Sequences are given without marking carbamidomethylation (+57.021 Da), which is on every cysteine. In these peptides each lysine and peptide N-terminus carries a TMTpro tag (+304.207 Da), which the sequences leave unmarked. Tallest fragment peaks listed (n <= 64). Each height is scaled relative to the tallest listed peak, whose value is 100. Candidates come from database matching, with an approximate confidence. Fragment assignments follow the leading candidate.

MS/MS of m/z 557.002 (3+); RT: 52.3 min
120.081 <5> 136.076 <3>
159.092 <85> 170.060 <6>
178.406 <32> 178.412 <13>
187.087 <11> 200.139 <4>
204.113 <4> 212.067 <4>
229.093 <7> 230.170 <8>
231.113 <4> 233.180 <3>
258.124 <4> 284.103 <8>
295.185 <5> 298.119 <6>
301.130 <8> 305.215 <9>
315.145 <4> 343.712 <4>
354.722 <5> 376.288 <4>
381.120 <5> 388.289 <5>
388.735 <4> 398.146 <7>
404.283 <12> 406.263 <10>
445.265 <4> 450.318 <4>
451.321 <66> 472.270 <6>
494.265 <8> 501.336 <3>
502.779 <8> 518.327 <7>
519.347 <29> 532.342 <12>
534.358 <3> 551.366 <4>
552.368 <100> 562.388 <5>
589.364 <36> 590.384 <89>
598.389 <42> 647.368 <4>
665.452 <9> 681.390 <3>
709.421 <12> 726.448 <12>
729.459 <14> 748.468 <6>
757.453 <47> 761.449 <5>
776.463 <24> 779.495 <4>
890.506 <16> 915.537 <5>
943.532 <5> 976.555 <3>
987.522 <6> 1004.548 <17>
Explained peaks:
451.321 → y1
552.368 → y2
665.452 → y3
779.495 → y4
406.263 → b1
519.347 → b2
590.384 → b3
776.463 → b4
890.506 → b5
1004.548 → b6
534.358 → y2-H2O
501.336 → b2-H2O
987.522 → b6-NH3
562.388 → a3
748.468 → a4
976.555 → a6
229.093 → int NN
258.124 → int AW
301.130 → int WN
159.092 → immonium W
305.215 → whole tag
Leading candidate: TLAWNNITK 0.99
Mods: only the fixed ones
Calculated monoisotopic mass: 1667.9856 Da
Intensity explained: 56%
Cleavages seen: 8 of 8
Source protein: Protein FAN (NSMAF, Q92636)
Protein's organism: Homo sapiens
Order taken from the database: none

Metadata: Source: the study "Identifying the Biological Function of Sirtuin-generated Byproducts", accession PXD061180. The sample was taken from Homo sapiens. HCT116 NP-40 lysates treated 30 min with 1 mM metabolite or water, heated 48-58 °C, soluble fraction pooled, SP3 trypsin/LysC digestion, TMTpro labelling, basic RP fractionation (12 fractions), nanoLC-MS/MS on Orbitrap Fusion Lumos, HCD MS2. The protease used was trypsin. The instrument in this experiment was Orbitrap Fusion Lumos; ions were fragmented by HCD.